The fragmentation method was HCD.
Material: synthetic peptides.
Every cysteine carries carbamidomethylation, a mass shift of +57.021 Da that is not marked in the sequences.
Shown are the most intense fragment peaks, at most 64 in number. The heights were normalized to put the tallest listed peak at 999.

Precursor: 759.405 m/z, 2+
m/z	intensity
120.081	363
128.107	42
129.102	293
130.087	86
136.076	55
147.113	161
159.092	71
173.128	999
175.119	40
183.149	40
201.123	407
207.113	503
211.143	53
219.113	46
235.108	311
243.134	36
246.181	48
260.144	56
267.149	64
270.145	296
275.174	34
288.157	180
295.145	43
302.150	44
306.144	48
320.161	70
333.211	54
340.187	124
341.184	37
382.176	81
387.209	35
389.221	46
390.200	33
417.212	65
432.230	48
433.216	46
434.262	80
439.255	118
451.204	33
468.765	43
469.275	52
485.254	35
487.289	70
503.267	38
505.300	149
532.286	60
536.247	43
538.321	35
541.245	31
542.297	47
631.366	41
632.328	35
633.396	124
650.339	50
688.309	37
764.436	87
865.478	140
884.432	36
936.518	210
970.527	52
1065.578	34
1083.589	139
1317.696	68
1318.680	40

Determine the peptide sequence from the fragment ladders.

The neutral mass is 1516.795 Da for the 2+ precursor at m/z 759.405.

With water plus a proton (19.018) as the starting point, the y ladder from the C-terminus reads:
y1 147.113: +128.095 = K
y2 246.181: +99.068 = V
y3 333.211: +87.030 = S
y4 434.262: +101.051 = T
y5 505.300: +71.038 = A
y6 633.396: +128.096 = K
y7 764.436: +131.040 = M
y8 865.478: +101.042 = T
y9 936.518: +71.040 = A
y10 1083.589: +147.071 = F
y12 1317.696: +234.107 = maybe A + Y, or F + S, or H + P; order not shown
Step from the last y ion to MH+: 200.11 = maybe L/I + S, or T + V; order not shown

b series from the N-terminal end, starting value H+ (1.007):
b2 201.123: +200.116 = maybe L/I + S, or T + V; order not shown
b3 288.157: +87.034 = S

Joining the ladders at b 288.157 and y 1083.589: 147.06 = F

These steps get as far as <200.116>SFFATMKATSVK, leaving the gaps open.

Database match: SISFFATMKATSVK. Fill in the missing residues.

- SI: calculated 200.116, observed 200.116
Whole peptide: calculated 1516.796 Da, measured 1516.795.

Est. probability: 99%
Peak labels:
m/z 120.08: F immonium
m/z 129.10: y1-H2O
m/z 130.09: y1-NH3
m/z 147.11: y1
m/z 173.13: a2
m/z 201.12: b2
m/z 207.11: int. SF-CO
m/z 219.11: int. FA
m/z 235.11: int. SF
m/z 246.18: y2
m/z 260.14: int. MK
m/z 267.15: int. FF-CO
m/z 270.15: b3-H2O
m/z 288.16: b3
m/z 295.15: int. FF
m/z 302.15: int. FAT-H2O
m/z 320.16: int. FAT
m/z 333.21: y3
m/z 382.18: int. SFF
m/z 417.21: b4-H2O
m/z 432.23: int. ATMK
m/z 434.26: y4
m/z 451.20: int. FATM
m/z 468.77: y9(2+)
m/z 487.29: y5-H2O
m/z 505.30: y5
m/z 542.30: y10(2+)
m/z 633.40: y6
m/z 650.34: y12-H2O(2+)
m/z 764.44: y7
m/z 865.48: y8
m/z 936.52: y9
m/z 1065.58: y10-H2O
m/z 1083.59: y10
m/z 1317.70: y12